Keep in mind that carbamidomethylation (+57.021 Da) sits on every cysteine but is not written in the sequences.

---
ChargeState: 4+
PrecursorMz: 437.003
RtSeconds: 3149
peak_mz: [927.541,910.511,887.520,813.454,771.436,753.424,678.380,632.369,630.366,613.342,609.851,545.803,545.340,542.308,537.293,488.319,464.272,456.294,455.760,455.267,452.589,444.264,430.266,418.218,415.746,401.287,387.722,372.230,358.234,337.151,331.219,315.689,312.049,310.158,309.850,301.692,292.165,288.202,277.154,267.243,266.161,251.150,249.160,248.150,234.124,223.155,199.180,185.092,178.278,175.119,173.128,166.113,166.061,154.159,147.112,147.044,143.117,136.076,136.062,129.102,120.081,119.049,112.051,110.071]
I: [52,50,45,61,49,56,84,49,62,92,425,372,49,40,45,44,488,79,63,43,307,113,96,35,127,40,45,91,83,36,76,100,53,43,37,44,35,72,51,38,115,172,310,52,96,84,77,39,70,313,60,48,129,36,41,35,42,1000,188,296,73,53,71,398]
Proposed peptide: YIIHKYPSLGLERR - 99%
Modifications: none
Elemental formula: C81H129N23O20
Calculated mass: 1743.9784 Da
From protein: Heterochromatin protein 1-binding protein 3 (Hp1bp3, Q3TEA8)
Residues whose order the peaks leave open: Y1-I2, G10-E12
Fragment matches: 110.071 [imm. H] | 136.076 [imm. Y] | 166.113 [y2^2] | 175.119 [y1] | 185.092 [int PS] | 223.155 [int IH-CO] | 249.160 [a2] | 251.150 [int IH] | 266.161 [int HK] | 277.154 [b2] | 292.165 [int KY] | 309.850 [y8^3] | 315.689 [y5^2] | 331.219 [y2] | 372.230 [y6^2] | 415.746 [y7^2] | 452.589 [y11^3] | 455.267 [y8-H2O^2] | 455.760 [y8-NH3^2] | 464.272 [y8^2] | 537.293 [y9-NH3^2] | 542.308 [int IHKY] | 545.803 [y9^2] | 609.851 [y10^2] | 613.342 [y5-NH3] | 630.366 [y5] | 678.380 [y11^2] | 813.454 [y7-NH3] | 910.511 [y8-NH3] | 927.541 [y8]

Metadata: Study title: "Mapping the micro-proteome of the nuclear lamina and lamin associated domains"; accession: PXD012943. The sample is from Mus musculus. Peptides were produced with trypsin as the protease. How were the spectra acquired? On LTQ Orbitrap, using HCD.